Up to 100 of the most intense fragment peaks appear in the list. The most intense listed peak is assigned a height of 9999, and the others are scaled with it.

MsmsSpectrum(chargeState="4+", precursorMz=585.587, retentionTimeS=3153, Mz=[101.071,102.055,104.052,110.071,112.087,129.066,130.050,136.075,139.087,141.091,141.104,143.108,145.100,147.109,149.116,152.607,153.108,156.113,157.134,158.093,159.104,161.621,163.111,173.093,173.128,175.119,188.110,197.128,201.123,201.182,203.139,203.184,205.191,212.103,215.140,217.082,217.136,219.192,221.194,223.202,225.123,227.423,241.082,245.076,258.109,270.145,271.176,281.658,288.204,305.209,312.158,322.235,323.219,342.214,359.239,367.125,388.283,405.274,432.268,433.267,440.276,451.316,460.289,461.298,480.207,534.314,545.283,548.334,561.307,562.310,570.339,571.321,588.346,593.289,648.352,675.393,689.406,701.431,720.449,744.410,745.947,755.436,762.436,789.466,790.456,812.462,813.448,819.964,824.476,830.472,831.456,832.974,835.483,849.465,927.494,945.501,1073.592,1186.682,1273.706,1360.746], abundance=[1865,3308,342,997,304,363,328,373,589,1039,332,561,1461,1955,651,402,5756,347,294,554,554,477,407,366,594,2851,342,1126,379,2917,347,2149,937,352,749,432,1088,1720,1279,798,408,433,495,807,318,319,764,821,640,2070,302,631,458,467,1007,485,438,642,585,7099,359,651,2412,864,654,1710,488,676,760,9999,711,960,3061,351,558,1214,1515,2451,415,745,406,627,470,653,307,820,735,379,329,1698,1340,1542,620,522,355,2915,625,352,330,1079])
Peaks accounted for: 101.071 -> imm Q; 102.055 -> imm E; 112.087 -> imm R-NH3; 158.093 -> y1-NH3; 173.093 -> int TA; 173.128 -> int IS-CO; 175.119 -> y1; 201.123 -> int IS; 217.082 -> int DE-CO; 245.076 -> int DE; 271.176 -> y2-NH3; 288.204 -> y2; 342.214 -> y3-NH3; 359.239 -> y3; 405.274 -> a1; 433.267 -> b1; 460.289 -> y4; 534.314 -> a2; 545.283 -> b2-NH3; 548.334 -> int K(itraq8)D; 562.310 -> b2; 570.339 -> y5-H2O; 571.321 -> y5-NH3; 588.346 -> y5; 675.393 -> b3; 689.406 -> y9++; 701.431 -> y6; 744.410 -> b4-H2O; 745.947 -> y10++; 755.436 -> b8++; 762.436 -> b4; 789.466 -> y11++; 790.456 -> int LK(itraq8)DE; 812.462 -> y7-H2O; 813.448 -> y7-NH3; 819.964 -> b9++; 824.476 -> y12-NH3++; 830.472 -> y7; 831.456 -> b5-H2O; 832.974 -> y12++; 849.465 -> b5; 927.494 -> y8-H2O; 945.501 -> y8
Peptide call: (itraq8)-QEISSLK(itraq8)DELQTALR (very high, 99%)
Molecular formula: C87[13C]14H175N27[15N]2O33; Theoretical neutral mass: 2338.3317 Da; Backbone bonds with an ion: 14 of 14; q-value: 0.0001; Order taken from the database: none

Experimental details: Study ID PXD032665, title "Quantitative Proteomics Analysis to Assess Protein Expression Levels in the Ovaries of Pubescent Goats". Species of origin: Capra hircus. Sample conditions: strain: Anhui white goat; material: ovary; itraq mix: prepubertal and pubertal ovaries. Peptides were produced with trypsin as the protease. Acquisition instrument: Q Exactive HF.